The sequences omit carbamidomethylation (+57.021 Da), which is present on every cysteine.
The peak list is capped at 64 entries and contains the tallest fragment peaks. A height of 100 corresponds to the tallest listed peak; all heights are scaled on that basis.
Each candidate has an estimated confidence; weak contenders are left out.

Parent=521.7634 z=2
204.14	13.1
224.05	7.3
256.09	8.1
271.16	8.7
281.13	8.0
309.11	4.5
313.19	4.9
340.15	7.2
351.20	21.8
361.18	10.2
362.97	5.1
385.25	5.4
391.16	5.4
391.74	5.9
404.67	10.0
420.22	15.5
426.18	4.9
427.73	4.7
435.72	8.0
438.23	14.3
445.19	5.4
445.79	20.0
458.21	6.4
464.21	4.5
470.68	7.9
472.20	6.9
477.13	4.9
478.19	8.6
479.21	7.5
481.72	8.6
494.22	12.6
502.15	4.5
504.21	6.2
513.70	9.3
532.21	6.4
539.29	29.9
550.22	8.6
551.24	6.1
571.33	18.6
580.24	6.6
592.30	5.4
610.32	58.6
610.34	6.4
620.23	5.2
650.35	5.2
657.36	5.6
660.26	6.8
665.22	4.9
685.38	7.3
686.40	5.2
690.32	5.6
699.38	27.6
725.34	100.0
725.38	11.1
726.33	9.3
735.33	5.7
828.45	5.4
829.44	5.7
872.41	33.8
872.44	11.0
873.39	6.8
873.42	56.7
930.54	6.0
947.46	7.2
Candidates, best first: {"GLFDATSFGK": "99%"}
Modified residues: none | Calculated mass: 1041.5131 Da | Matched intensity: 38% | Backbone bonds with an ion: 7 of 9 | Protein's organism: Bos taurus | Observed mass: 1041.512 Da | Order not fixed by the main ion series: G1-L2, G9-K10
Peak assignments: y(7) = 725.34, y(6) = 610.32, y(8) = 872.41, y(5) = 539.29, y(3) = 351.20, y(4)-18 = 420.22, y(4) = 438.23, y(2) = 204.14, y(6)-18 = 592.30

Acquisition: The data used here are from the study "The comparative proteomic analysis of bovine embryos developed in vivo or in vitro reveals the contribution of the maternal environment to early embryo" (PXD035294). This sample is of Bos taurus origin. Experimental condition: material: pool of 4 embryos; time: 4-6 cell stage. The proteins had been digested by trypsin. The instrument used was timsTOF.